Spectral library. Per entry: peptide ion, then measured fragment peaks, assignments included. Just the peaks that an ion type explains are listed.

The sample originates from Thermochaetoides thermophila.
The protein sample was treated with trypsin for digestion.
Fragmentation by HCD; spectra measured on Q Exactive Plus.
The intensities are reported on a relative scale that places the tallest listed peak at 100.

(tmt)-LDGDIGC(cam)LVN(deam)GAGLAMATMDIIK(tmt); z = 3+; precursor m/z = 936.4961
-----
mass=133.043;height=9 = imm C(cam)
mass=230.169;height=52 = tag ion
mass=301.113;height=8 = internal N(deam)GAG
mass=315.258;height=10 = a1
mass=376.274;height=100 = y1
mass=488.215;height=11 = internal C(cam)LVN(deam)
mass=489.359;height=47 = y2
mass=602.443;height=21 = y3
mass=630.331;height=17 = b4
mass=717.471;height=43 = y4
mass=743.412;height=23 = b5
mass=848.509;height=41 = y5
mass=949.556;height=48 = y6
mass=960.462;height=54 = b7
mass=1002.592;height=10 = y7-H2O
mass=1020.588;height=26 = y7
mass=1045.554;height=15 = a8
mass=1073.546;height=67 = b8
mass=1151.632;height=24 = y8
mass=1172.615;height=77 = b9
mass=1204.651;height=10 = y9-H2O
mass=1222.665;height=25 = y9
mass=1287.630;height=10 = b10
mass=1344.662;height=9 = b11
mass=1415.709;height=10 = b12
mass=1656.831;height=9 = b15
-----
ID confidence: near certain

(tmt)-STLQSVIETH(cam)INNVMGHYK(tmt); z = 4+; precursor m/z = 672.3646
-----
mass=102.055;height=8 = imm E
mass=110.071;height=46 = imm H
mass=136.075;height=10 = imm Y
mass=167.092;height=34 = internal GH-CO
mass=195.087;height=7 = internal GH
mass=230.169;height=26 = tag ion
mass=338.701;height=32 = y3²⁺
mass=367.211;height=10 = y4²⁺
mass=376.274;height=86 = y1
mass=418.249;height=12 = b2
mass=432.733;height=8 = y5²⁺
mass=500.261;height=9 = y10³⁺
mass=531.332;height=27 = b3
mass=533.945;height=13 = y11³⁺
mass=538.258;height=7 = internal IETH(cam)
mass=539.337;height=100 = y2
mass=596.307;height=14 = y8²⁺
mass=652.851;height=16 = y9²⁺
mass=659.392;height=25 = b4
mass=667.859;height=15 = precursor-H2O⁴⁺
mass=668.109;height=16 = precursor-NH3⁴⁺
mass=668.362;height=18 = precursor-NH3⁴⁺ M+1
mass=676.396;height=17 = y3
mass=682.870;height=7 = b10-H2O²⁺
mass=691.876;height=23 = b10²⁺
mass=728.412;height=28 = b5-H2O
mass=733.418;height=59 = y4
mass=746.423;height=45 = b5
mass=748.417;height=24 = b11²⁺
mass=749.891;height=29 = y10²⁺
mass=800.415;height=20 = y11²⁺
mass=805.440;height=32 = b12²⁺
mass=827.482;height=10 = b6-H2O
mass=845.492;height=39 = b6
mass=853.955;height=7 = b13-NH3²⁺
mass=862.461;height=63 = b13²⁺
mass=864.459;height=37 = y5
mass=864.935;height=32 = y12²⁺
mass=911.996;height=38 = b14²⁺
mass=921.477;height=25 = y13²⁺
mass=958.573;height=14 = b7
mass=977.514;height=14 = b15²⁺
mass=1006.026;height=31 = b16²⁺
mass=1014.527;height=7 = y15²⁺
mass=1077.571;height=7 = y7
mass=1087.619;height=15 = b8
mass=1188.662;height=12 = b9
mass=1191.613;height=18 = y8
mass=1304.701;height=7 = y9
-----
ID confidence: very likely